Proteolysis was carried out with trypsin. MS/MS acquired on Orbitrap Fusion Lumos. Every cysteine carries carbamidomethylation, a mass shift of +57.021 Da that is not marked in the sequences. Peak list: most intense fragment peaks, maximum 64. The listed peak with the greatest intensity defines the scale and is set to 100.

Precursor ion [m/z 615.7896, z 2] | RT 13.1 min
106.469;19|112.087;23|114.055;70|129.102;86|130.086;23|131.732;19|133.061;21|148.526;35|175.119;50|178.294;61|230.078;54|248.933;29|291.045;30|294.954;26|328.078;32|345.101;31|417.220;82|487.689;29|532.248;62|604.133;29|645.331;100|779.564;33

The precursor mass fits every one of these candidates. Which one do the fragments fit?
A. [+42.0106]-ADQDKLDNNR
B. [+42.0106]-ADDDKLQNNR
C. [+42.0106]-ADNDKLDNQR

C, sequence [+42.0106]-ADNDKLDNQR. b and y ions that find a matching peak: 2 for A, 2 for B and 5 for C.

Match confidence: firm, 98%
Interpreted peaks:
y_1	175.12
y_3	417.22
y_4	532.25
y_5	645.33
b_1	114.06
internal-DND	345.10
R-NH3 immonium	112.09